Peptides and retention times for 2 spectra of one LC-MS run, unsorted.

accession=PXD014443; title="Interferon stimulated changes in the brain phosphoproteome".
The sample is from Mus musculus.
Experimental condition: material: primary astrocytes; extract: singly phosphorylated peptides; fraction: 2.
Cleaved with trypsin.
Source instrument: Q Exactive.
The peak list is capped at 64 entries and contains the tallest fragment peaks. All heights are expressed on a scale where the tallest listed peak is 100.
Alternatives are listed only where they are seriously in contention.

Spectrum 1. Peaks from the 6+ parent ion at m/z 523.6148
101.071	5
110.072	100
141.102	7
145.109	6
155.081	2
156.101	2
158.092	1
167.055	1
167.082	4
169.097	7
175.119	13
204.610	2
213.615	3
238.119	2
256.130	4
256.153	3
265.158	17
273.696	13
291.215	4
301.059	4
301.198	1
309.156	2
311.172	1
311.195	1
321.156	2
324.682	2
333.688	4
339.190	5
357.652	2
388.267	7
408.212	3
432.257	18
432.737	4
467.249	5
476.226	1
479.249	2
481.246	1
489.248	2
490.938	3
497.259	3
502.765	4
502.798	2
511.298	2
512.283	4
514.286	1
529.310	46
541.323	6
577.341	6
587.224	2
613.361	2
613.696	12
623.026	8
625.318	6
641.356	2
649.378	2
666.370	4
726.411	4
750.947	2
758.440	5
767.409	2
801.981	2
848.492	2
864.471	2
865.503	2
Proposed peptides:
1. [+144.1021]-GHSAQIAK[+144.1021]PIRPGQHPAAS[+79.9663]PTHPGTVR: high, 99%
Interpreted peaks: 101.07 (Q immonium) | 110.07 (H immonium) | 141.10 (int(PA-CO)) | 145.11 (cleaved tag) | 155.08 (int(PG)) | 158.09 (y1-NH3) | 169.10 (int(PA)) | 175.12 (y1) | 204.61 (b3-H2O^2) | 213.62 (b3^2) | 238.12 (int(PGT-H2O)) | 256.13 (int(PGT)) | 256.15 (y5-H2O^2) | 265.16 (y5^2) | 311.20 (a2) | 324.68 (y6-H2O^2) | 333.69 (y6^2) | 339.19 (b2) | 408.21 (b3-H2O) | 432.26 (y4) | 432.74 (y8^2) | 467.25 (y9-H3PO4^2) | 479.25 (b4-H2O) | 497.26 (b4) | 502.77 (y10-H3PO4^2) | 511.30 (y5-H2O) | 512.28 (y5-NH3) | 529.31 (y5) | 541.32 (b8^2) | 577.34 (b14^3) | 623.03 (b15^3) | 625.32 (b5) | 649.38 (int(PIRPGQ)) | 666.37 (y6) | 767.41 (y7) | 864.47 (y8) | 865.50 (b14^2)
RT (min): 53.2

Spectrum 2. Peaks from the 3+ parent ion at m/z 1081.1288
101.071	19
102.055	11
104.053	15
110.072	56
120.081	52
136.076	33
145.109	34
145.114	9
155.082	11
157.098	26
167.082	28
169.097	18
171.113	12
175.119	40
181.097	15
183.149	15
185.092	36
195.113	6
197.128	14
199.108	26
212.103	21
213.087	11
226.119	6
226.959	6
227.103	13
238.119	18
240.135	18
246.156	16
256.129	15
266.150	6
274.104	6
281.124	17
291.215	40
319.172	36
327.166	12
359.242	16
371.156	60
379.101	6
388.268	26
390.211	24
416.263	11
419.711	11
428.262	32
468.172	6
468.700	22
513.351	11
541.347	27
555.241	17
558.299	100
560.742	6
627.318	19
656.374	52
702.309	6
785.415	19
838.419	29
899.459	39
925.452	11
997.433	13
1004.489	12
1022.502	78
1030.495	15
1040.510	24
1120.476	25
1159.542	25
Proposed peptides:
1. [+144.1021]-TIS[+79.9663]IDENMEPSPTGDFYPSPNS[+79.9663]PAAGSR: high, 99%
Interpreted peaks: 102.06 (E immonium) | 104.05 (M immonium) | 120.08 (F immonium) | 136.08 (Y immonium) | 145.11 (cleaved tag) | 157.10 (int(PS-CO)) | 167.08 (int(PS-H2O)) | 169.10 (int(PA)) | 171.11 (int(PT-CO)) | 175.12 (y1) | 181.10 (int(PT-H2O)) | 185.09 (int(PS)) | 199.11 (int(PT)) | 212.10 (int(PN)) | 227.10 (int(EP)) | 238.12 (int(PTG-H2O)) | 240.14 (int(PAA)) | 246.16 (b1) | 256.13 (int(PTG)) | 274.10 (int(TGD)) | 319.17 (y3) | 359.24 (b2) | 371.16 (int(PTGD)) | 379.10 (int(PNS[+79.9663])) | 390.21 (y4) | 419.71 (y9-H3PO4^2) | 428.26 (b3-H3PO4) | 468.70 (y9^2) | 541.35 (b4-H3PO4) | 555.24 (int(PSPTGD)) | 558.30 (y6) | 560.74 (y11^2) | 627.32 (y7-H3PO4) | 656.37 (b5-H3PO4) | 785.42 (b6-H3PO4) | 838.42 (y9-H3PO4) | 899.46 (b7-H3PO4) | 925.45 (y10-H3PO4) | 997.43 (b7) | 1022.50 (y11-H3PO4) | 1030.50 (b8-H3PO4) | 1120.48 (y11) | 1159.54 (b9-H3PO4)
RT (min): 145.0